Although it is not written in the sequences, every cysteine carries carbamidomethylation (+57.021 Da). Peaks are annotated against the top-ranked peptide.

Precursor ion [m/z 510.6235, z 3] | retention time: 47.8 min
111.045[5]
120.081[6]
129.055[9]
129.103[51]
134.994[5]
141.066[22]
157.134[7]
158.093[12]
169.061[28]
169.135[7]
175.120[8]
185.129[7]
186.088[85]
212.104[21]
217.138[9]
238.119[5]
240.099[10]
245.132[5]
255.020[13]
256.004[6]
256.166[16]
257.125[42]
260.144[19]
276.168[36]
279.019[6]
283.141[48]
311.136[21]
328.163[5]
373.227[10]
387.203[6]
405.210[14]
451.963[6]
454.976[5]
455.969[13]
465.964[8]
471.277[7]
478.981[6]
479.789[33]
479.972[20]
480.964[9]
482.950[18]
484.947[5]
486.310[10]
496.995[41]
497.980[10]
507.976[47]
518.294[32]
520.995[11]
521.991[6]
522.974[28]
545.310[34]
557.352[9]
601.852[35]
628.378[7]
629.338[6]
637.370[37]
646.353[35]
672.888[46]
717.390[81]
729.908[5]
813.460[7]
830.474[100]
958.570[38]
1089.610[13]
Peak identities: y1 (175.120), y2 (276.168), y3 (405.210), y4 (518.294), y5 (646.353), y6 (717.390), y7 (830.474), y8 (958.570), y8²⁺ (479.789), y9 (1089.610), y9²⁺ (545.310), y10²⁺ (601.852), y11²⁺ (637.370), y12²⁺ (672.888), y13²⁺ (729.908), b2 (186.088), b3 (257.125), b4 (328.163), b8 (813.460), y3-H2O (387.203), y8-NH3²⁺ (471.277), b2-NH3 (169.061), b3-NH3 (240.099), b4-NH3 (311.136), a2 (158.093), int AL-CO (157.134), int AL (185.129), int LM-CO (217.138), int LM (245.132), int AAL (256.166), int MK (260.144), int LMK (373.227), int LMKL (486.310)
ID: ANAALMKLAQLETR
Confidence: 99%
Alternatives: none
Modified residues: none
Formula: C65H116N20O20S
Theoretical neutral mass: 1528.8395 Da
Matched intensity: 65%
Cleavages seen: 13 of 13
Protein: Uncharacterized protein C19orf44 (C19orf44, Q9H6X5)
Taxon: Homo sapiens
Neutral mass: 1528.849 Da
Order not shown by the fragments: none

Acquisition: The sample is from Homo sapiens. The enzyme used for digestion was trypsin. Ion dissociation was performed by HCD.